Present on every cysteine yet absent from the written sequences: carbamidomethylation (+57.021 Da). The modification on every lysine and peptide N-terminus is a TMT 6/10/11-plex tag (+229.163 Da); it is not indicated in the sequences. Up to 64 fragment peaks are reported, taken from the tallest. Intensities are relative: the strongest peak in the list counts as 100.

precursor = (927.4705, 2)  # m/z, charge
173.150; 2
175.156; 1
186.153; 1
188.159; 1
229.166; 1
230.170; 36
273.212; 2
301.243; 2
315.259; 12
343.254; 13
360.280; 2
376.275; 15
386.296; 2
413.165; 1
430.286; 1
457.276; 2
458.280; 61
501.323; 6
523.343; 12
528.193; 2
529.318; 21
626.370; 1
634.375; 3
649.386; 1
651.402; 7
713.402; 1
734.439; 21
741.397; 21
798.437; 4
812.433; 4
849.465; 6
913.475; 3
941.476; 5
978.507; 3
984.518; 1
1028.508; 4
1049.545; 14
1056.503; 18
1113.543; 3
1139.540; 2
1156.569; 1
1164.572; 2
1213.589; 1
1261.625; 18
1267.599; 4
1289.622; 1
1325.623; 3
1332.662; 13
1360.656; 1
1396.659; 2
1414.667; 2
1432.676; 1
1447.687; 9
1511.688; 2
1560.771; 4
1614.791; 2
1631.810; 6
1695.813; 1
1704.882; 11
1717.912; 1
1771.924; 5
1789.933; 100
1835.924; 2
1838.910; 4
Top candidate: IDAPDAEDM[Oxidation]QFK, probability 0.99
Modified residues: oxidation on M9; Molecular formula: C75[13C]8H130N16[15N]2O27S; Precursor error: -1.0 ppm; Matched intensity: 69%; Bonds covered: 11 of 11; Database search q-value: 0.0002; Order not fixed by the main ion series: none
Fragment matches: {"y1 +K": 376.275, "y2 +F": 523.343, "y3 +Q": 651.402, "y4 +M[Oxidation]": 798.437, "y7 +AED": 1113.543, "y9 +PD": 1325.623, "y10 +A": 1396.659, "y11 +D": 1511.688, "b1 +I": 343.254, "b2 +D": 458.280, "b3 +A": 529.318, "b4 +P": 626.370, "b5 +D": 741.397, "b6 +A": 812.433, "b7 +E": 941.476, "b8 +D": 1056.503, "y3-NH3": 634.375, "y4-CH4SO": 734.439, "y5-CH4SO": 849.465, "y6-CH4SO": 978.507, "y7-CH4SO": 1049.545, "y8-CH4SO": 1164.572, "y9-CH4SO": 1261.625, "y10-CH4SO": 1332.662, "y11-CH4SO": 1447.687, "b9-CH4SO": 1139.540, "b10-CH4SO": 1267.599, "b11-CH4SO": 1414.667, "a1": 315.259, "a2": 430.286, "a3": 501.323, "a5": 713.402, "a7": 913.475, "a8": 1028.508, "internal PDAE": 413.165, "internal PDAED": 528.193, "tag ion": 230.170}

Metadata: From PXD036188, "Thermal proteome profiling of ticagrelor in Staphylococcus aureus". In terms of species, the sample is from Staphylococcus aureus. Recorded for this sample: tmt mix: ticagrelor doses and temperatures (2D thermal proteome profiling). Enzyme: trypsin. Instrument used: Q Exactive.